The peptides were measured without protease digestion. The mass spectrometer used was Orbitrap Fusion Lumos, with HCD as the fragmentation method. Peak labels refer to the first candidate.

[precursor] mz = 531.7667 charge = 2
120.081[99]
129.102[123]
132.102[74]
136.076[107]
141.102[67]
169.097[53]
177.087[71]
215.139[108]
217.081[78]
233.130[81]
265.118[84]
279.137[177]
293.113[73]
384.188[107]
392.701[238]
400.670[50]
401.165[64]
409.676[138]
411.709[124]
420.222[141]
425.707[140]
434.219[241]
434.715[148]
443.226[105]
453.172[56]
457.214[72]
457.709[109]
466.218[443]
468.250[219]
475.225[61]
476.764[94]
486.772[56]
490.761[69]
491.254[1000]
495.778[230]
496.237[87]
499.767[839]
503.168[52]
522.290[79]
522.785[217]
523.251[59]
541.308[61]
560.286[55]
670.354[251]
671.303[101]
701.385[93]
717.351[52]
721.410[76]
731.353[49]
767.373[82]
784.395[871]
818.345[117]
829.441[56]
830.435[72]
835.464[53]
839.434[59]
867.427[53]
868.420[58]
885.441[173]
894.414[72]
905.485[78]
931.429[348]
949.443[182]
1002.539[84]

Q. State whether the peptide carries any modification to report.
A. Yes. Present: oxidation on M8.

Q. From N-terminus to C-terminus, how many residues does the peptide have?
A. 9 amino acid residues.

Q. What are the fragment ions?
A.
mz,ion
132.102,y1 +I
279.137,y2 +M[+15.9949]
949.443,y8
475.225,y8²⁺
541.308,b5
670.354,b6 +E
784.395,b7 +N
392.701,b7²⁺
931.429,b8 +M[+15.9949]
466.218,b8²⁺
215.139,y2-CH4SO
885.441,y8-CH4SO
443.226,y8-CH4SO²⁺
767.373,b7-NH3
384.188,b7-NH3²⁺
867.427,b8-CH4SO
457.214,b8-H2O²⁺
457.709,b8-NH3²⁺
499.767,prec-CH4SO²⁺
523.251,prec-NH3²⁺

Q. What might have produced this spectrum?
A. LPRSSENM[+15.9949]I, firm, 99%

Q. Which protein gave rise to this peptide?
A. Phospholipase D1 (PLD1, Q13393), residues 163 to 171.

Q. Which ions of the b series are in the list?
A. b5, b6, b7 and b8.

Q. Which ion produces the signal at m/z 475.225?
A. You are looking at y8²⁺ at m/z 475.225, which corresponds to the last 8 residues (PRSSENMI), charge 2+.

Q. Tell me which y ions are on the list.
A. y1, y2 and y8.